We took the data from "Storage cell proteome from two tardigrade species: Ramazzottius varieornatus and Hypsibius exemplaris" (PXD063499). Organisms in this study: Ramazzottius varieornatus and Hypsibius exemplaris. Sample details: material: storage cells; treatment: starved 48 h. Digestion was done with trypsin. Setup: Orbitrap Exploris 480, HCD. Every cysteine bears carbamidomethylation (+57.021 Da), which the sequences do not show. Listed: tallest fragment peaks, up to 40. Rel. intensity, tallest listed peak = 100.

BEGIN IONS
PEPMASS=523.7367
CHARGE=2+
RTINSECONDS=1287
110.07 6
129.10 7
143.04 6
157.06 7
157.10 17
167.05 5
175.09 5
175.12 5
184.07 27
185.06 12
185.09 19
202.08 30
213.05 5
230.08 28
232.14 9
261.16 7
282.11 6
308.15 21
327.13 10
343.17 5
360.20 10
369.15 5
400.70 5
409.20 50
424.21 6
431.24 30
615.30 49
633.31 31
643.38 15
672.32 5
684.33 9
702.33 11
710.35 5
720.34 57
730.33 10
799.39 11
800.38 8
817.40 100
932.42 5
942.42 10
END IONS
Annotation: 175.12: y1 +R | 232.14: y2 +G | 360.20: y3 +Q | 431.24: y4 +A | 633.31: y5 +W[Oxidation] | 720.34: y6 +S | 817.40: y7 +P | 409.20: y7^2 | 932.42: y8 +D | 230.08: b2 +ND | 327.13: b3 +P | 343.17: y3-17 | 702.33: y6-18 | 799.39: y7-18 | 213.05: b2-17 | 202.08: a2 | 157.10: int. PS-28 | 185.09: int. PS
First choice: NDPSW[Oxidation]AQGR
Confidence in the match: very likely, 90%
Modified residues: oxidation on W5 | Theoretical neutral mass: 1045.4577 Da | Precursor error: +1.1 ppm | Share of listed intensity explained: 65% | Bond coverage: 8 of 8 | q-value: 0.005 | Order not fixed by the main ion series: none